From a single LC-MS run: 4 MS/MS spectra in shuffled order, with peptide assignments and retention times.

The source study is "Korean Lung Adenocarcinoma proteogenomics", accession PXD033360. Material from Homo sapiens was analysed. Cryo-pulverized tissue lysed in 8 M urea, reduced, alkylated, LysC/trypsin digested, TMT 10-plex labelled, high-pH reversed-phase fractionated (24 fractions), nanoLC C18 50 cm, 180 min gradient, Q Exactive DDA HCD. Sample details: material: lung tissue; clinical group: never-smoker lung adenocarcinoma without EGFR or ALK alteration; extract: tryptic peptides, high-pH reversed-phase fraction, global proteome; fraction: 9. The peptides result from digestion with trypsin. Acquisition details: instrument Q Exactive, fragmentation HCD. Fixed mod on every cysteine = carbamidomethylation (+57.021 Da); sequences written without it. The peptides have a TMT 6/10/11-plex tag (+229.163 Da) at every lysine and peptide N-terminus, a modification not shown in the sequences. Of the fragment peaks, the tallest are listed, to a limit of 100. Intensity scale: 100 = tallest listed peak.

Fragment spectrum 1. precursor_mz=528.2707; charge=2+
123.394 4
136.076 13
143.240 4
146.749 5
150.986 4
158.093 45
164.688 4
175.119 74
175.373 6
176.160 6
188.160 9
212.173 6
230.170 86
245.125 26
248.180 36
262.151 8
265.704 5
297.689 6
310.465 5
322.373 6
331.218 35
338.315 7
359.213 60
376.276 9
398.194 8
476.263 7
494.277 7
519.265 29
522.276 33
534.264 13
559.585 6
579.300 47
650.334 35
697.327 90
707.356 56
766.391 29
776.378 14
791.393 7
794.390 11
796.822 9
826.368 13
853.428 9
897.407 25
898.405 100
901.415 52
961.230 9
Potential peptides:
1) EYGAGSSR (confidence 99%)
Peak assignments: {"immonium Y": 136.08, "y1-17": 158.09, "y1": 175.12, "tag ion": 230.17, "y2-17": 245.13, "y2": 262.15, "a1": 331.22, "b1": 359.21, "a2": 494.28, "p-18(2+)": 519.27, "b2": 522.28, "y6": 534.26, "b3": 579.30, "b4": 650.33, "y7": 697.33, "b5": 707.36, "a6": 766.39, "b6-18": 776.38, "b6": 794.39}
RT: 72.5 min

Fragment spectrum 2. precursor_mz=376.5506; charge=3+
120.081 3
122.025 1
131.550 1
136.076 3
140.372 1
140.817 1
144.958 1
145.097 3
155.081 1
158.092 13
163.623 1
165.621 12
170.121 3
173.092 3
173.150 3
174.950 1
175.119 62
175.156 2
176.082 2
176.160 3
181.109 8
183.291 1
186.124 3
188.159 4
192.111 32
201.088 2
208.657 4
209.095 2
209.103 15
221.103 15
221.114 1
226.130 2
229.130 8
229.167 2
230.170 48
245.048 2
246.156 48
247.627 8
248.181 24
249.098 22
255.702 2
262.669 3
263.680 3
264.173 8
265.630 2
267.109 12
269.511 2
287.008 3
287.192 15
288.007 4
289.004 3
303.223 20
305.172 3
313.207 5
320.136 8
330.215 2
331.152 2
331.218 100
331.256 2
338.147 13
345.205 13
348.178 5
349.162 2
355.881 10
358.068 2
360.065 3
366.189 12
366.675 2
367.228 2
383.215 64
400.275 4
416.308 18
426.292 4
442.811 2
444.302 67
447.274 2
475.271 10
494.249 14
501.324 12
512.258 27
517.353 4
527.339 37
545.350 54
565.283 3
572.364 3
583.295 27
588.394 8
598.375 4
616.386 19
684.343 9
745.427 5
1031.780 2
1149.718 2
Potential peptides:
1) TLTAEHAR (confidence 99%)
Peak assignments: {"int(TA-28)": 145.10, "int(TA-18)": 155.08, "y1-17": 158.09, "int(TA)": 173.09, "y1": 175.12, "int(HA-28)": 181.11, "y3(2+)": 192.11, "int(AE)": 201.09, "int(HA)": 209.10, "y2-17": 229.13, "tag ion": 230.17, "y2": 246.16, "y4-18(2+)": 247.63, "int(EH-18)": 249.10, "int(EH)": 267.11, "a1": 303.22, "int(AEH-18)": 320.14, "b1": 331.22, "int(AEH)": 338.15, "y3-17": 366.19, "y3": 383.22, "a2": 416.31, "b2-18": 426.29, "b2": 444.30, "y4-18": 494.25, "y4": 512.26, "a3": 517.35, "b3-18": 527.34, "b3": 545.35, "y5-18": 565.28, "y5": 583.30, "a4": 588.39, "b4-18": 598.38, "b4": 616.39, "y6": 684.34, "b5": 745.43}
RT: 71.4 min

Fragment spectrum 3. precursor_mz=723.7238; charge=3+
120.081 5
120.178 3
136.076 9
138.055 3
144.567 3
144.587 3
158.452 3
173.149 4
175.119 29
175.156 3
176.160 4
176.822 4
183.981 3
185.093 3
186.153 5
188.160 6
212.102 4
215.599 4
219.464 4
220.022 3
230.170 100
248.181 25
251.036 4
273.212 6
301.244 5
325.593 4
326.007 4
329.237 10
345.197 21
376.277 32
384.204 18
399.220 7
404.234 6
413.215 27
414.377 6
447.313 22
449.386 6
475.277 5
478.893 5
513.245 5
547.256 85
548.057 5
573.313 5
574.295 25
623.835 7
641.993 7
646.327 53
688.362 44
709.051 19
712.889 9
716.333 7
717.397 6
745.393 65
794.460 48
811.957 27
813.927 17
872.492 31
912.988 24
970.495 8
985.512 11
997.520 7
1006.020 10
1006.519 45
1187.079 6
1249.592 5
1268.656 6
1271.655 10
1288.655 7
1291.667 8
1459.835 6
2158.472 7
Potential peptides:
1) DSDVVPFRETPSYAK (confidence 99%)
Peak assignments: {"immonium F": 120.08, "immonium Y": 136.08, "int(PS)": 185.09, "tag ion": 230.17, "b1": 345.20, "y1": 376.28, "a2": 404.23, "y2": 447.31, "b3": 547.26, "b8(2+)": 573.31, "b4": 646.33, "b10(2+)": 688.36, "y10(2+)": 712.89, "a5": 717.40, "b5": 745.39, "y5": 794.46, "y12(2+)": 811.96, "y14(2+)": 912.99}
RT: 130.9 min

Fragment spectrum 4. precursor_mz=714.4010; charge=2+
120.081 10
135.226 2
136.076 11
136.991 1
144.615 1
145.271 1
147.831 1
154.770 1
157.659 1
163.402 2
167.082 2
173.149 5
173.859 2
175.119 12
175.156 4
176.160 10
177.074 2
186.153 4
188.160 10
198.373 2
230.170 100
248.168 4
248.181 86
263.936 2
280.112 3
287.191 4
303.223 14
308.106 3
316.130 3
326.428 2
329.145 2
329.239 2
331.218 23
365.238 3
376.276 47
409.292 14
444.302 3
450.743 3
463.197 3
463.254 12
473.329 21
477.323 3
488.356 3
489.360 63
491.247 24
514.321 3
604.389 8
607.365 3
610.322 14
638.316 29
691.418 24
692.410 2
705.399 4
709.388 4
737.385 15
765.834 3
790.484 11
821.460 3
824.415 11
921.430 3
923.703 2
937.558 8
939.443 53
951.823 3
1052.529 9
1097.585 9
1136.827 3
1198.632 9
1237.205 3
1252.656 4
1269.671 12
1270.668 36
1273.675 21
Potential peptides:
1) TCFVSDLK (confidence 99%)
Peak assignments: {"immonium F": 120.08, "tag ion": 230.17, "int(CF-28)": 280.11, "a1": 303.22, "int(CF)": 308.11, "b1": 331.22, "y1": 376.28, "a2": 463.25, "y2": 489.36, "b2": 491.25, "y3": 604.39, "a3": 610.32, "b3": 638.32, "y4": 691.42, "p-18(2+)": 705.40, "a4": 709.39, "b4": 737.39, "y5": 790.48, "b5": 824.42, "b6-18": 921.43, "y6": 937.56, "b6": 939.44, "b7": 1052.53, "y7": 1097.59}
RT: 141.6 min